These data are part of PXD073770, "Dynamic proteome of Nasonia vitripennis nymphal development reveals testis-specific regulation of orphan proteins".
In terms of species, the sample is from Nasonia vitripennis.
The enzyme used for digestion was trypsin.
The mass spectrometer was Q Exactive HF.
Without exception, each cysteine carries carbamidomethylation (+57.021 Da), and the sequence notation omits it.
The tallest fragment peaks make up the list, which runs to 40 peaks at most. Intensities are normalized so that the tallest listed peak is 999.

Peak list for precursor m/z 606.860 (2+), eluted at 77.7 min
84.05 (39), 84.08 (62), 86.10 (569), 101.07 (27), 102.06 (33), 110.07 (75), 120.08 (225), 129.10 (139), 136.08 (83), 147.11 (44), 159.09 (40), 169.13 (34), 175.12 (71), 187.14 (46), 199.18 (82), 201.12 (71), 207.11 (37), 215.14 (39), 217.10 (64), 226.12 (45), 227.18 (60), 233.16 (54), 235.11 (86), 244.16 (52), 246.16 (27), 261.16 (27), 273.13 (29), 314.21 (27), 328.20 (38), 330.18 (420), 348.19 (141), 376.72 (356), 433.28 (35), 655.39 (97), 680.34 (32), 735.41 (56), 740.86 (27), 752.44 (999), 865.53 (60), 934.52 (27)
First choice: FSLLPPVNVAR
Confidence in the match: almost certain
Runners-up: -
Chemical formula: C57H93N15O14 | Theoretical neutral mass: 1211.7026 Da | Intensity explained: 78% | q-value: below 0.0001
Labelled peaks: y7+ at 752.44; L/I immonium at 86.10; b3-H2O+ at 330.18; y7++ at 376.72; F immonium at 120.08; b3+ at 348.19; b6+ at 655.39; b2+ at 235.11; int(LL-CO) at 199.18; int(SL) at 201.12; y1+ at 175.12; b2-H2O+ at 217.10; y8+ at 865.53; int(LL) at 227.18; y7-NH3+ at 735.41; y6++ at 328.20; a2+ at 207.11; int(SLL) at 314.21; y2+ at 246.16